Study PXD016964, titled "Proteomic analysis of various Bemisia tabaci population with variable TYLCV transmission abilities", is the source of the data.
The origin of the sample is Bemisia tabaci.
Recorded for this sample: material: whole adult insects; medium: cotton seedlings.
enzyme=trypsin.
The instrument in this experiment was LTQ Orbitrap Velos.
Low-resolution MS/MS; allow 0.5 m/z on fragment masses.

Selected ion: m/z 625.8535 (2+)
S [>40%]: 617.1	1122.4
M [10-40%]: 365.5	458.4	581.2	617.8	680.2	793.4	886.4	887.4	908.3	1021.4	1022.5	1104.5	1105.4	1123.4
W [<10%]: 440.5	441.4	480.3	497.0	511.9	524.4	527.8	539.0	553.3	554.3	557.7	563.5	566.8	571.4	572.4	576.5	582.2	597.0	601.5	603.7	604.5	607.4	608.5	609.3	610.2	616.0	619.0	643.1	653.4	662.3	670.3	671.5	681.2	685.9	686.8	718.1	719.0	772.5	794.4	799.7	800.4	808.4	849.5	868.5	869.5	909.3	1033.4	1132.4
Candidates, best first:
  KTIDIVTDFAK - 0.50
  KTLDIVTDFAK - 0.50
These differ only by I and L, which have the same mass.
Marked peaks (first sequence): 617.1 p-H2O^2+, 1122.4 y10, 680.2 y6, 1021.4 y9, 793.4 y7, 1123.4 y10 M+1, 886.4 b8, 908.3 y8, 1104.5 b10, 581.2 y5, 1022.5 y9 M+1, 887.4 b8 M+1, 794.4 y7 M+1, 571.4 b5, 553.3 b5-H2O, 909.3 y8 M+1, 681.2 y6 M+1, 670.3 b6, 582.2 y5 M+1, 480.3 y4, 1033.4 b9, 572.4 b5 M+1, 662.3 y6-H2O, 671.5 b6 M+1